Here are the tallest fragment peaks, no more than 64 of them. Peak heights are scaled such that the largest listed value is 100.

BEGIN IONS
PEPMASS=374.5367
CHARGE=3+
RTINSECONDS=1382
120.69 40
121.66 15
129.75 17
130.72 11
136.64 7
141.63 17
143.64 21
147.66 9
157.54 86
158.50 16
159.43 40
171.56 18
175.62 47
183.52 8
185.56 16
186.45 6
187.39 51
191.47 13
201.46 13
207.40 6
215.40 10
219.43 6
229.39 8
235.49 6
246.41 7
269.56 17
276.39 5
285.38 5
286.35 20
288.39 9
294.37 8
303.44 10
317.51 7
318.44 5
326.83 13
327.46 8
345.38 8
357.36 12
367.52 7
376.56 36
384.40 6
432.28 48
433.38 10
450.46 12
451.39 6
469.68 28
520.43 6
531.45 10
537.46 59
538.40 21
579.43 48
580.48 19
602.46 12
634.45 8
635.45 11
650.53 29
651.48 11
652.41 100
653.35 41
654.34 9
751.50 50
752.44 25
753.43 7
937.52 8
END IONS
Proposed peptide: ALGEVDSFKR (99%)
Molecular formula: C49H80N14O16 | Calculated mass: 1120.5877 Da | Error: +0.5 ppm | Cleavages seen: 7 of 9 | Taxon: Exaiptasia diaphana | Neutral mass: 1120.588 Da | Residues whose order the peaks leave open: A1-L2, K9-R10
Peak annotations: 652.41 (y5), 537.46 (y4), 751.50 (y6), 653.35 (y5 isotope), 376.56 (y6^2), 469.68 (y8^2), 752.44 (y6 isotope), 538.40 (y4 isotope), 286.35 (y2-NH3), 269.56 (y4^2), 326.83 (y5^2), 450.46 (y3), 635.45 (y5-NH3), 303.44 (y2), 937.52 (y8), 634.45 (y5-H2O), 294.37 (y7^3), 367.52 (y6-H2O^2), 520.43 (y4-NH3), 285.38 (y2-H2O)

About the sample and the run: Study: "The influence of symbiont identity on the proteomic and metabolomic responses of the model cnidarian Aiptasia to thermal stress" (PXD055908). The material is from Exaiptasia diaphana. The sample: material: host tissue fraction (symbionts removed). Protease: trypsin. The mass spectrometer used was Orbitrap Fusion Lumos, with HCD as the fragmentation method. MS2 resolution: low (0.5 m/z tolerance).